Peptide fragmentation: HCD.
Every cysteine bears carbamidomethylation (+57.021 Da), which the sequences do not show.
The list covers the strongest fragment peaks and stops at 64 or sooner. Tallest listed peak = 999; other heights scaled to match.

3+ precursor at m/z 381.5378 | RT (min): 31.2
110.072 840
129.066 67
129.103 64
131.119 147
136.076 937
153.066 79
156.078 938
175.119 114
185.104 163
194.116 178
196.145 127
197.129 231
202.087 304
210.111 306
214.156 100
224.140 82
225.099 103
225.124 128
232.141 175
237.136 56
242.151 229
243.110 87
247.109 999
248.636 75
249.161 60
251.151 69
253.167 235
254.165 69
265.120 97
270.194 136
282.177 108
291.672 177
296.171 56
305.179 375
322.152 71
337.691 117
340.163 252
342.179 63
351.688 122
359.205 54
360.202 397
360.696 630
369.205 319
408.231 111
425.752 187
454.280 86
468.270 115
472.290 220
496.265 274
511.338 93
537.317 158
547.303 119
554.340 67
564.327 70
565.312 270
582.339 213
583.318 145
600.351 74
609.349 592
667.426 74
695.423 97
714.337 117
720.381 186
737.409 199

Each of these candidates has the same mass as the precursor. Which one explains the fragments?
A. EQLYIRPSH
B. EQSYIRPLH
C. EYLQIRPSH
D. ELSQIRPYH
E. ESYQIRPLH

C, EYLQIRPSH. The b and y ion matches total 7 for A, 1 for B, 10 for C, 1 for D and 1 for E.

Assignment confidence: 0.99
Assignments: {"y(1)": 156.078, "y(2)": 243.110, "y(3)": 340.163, "y(4)": 496.265, "y(4)^2": 248.636, "y(5)": 609.349, "y(5)^2": 305.179, "y(6)": 737.409, "y(6)^2": 369.205, "y(7)^2": 425.752, "y(2)-H2O": 225.099, "y(3)-H2O": 322.152, "y(5)-H2O^2": 296.171, "y(6)-NH3": 720.381, "y(6)-H2O^2": 360.202, "y(6)-NH3^2": 360.696, "a(2)": 265.120, "internal LQ-CO": 214.156, "internal LQ": 242.151, "internal IR": 270.194, "internal IRPS": 454.280, "internal LQIR": 511.338, "imm. H": 110.072, "imm. Y": 136.076}